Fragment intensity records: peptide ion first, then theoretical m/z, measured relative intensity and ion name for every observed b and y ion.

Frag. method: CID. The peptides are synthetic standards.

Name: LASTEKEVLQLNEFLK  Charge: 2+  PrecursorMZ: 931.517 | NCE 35
	260.197	1 y2
	272.160	1 b3
	373.208	2 b4
	407.265	14 y3
	429.732	1 b8^2
	486.274	3 b9^2
	502.251	10 b5
	536.308	13 y4
	550.303	2 b10^2
	552.327	1 y9^2
	630.346	10 b6
	650.351	37 y5
	680.895	13 y11^2
	728.388	24 b13^2
	745.417	15 y12^2
	759.388	32 b7
	763.435	56 y6
	795.940	12 y13^2
	801.922	4 b14^2
	839.457	52 y14^2
	858.457	64 b8
	858.464	64 b15^2
	891.493	62 y7
	971.541	44 b9
	1004.578	100 y8
	1099.599	32 b10
	1103.646	57 y9
	1212.683	30 b11
	1232.688	73 y10
	1326.726	8 b12
	1360.783	33 y11
	1455.769	15 b13
	1489.826	7 y12
	1590.874	2 y13
	1602.837	10 b14
	1677.906	1 y14
	1715.921	8 b15
	1748.943	1 y15

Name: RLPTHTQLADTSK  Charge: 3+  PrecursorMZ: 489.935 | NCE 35
	147.113	6 y1
	168.100	1 y3^2
	184.126	1 b3^2
	225.613	1 y4^2
	234.145	7 y2
	261.132	1 y5^2
	270.192	5 b2
	303.180	24 b5^2
	317.674	5 y6^2
	335.193	100 y3
	353.703	31 b6^2
	367.245	1 b3
	381.703	3 y7^2
	417.733	39 b7^2
	432.227	13 y8^2
	450.219	13 y4
	468.293	20 b4
	474.275	30 b8^2
	500.757	13 y9^2
	509.793	12 b9^2
	521.257	22 y5
	551.280	1 y10^2
	567.307	92 b10^2
	599.807	9 y11^2
	605.352	38 b5
	617.831	9 b11^2
	634.341	56 y6
	656.349	3 y12^2
	661.347	19 b12^2
	706.399	6 b6
	762.399	18 y7
	834.458	2 b7
	863.447	23 y8
	947.542	1 b8
	1000.506	1 y9
	1018.579	1 b9
	1101.553	1 y10
	1133.606	1 b10
	1198.606	1 y11
	1234.654	1 b11

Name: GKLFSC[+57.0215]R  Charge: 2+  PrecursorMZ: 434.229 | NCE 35
	175.119	1 y1
	186.124	35 b2
	267.158	1 b5^2
	285.129	1 y4^2
	299.208	17 b3
	335.150	3 y2
	341.671	1 y5^2
	347.173	1 b6^2
	405.718	5 y6^2
	422.182	26 y3
	446.276	9 b4
	533.308	2 b5
	569.250	77 y4
	682.334	100 y5
	693.339	1 b6

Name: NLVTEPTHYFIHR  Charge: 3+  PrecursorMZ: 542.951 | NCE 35
	175.119	1 y1
	213.135	1 y3^2
	228.134	9 b2
	312.178	1 y2
	327.203	11 b3
	368.200	1 y5^2
	425.262	1 y3
	428.250	2 b4
	436.730	1 y6^2
	446.730	1 b8^2
	487.254	2 y7^2
	528.261	7 b9^2
	535.780	4 y8^2
	557.293	1 b5
	572.330	1 y4
	600.301	3 y9^2
	650.825	57 y10^2
	654.346	1 b6
	658.338	1 b11^2
	700.359	100 y11^2
	735.394	1 y5
	755.393	1 b7
	756.902	1 y12^2
	872.453	1 y6
	973.500	1 y7
	1055.516	1 b9
	1070.553	1 y8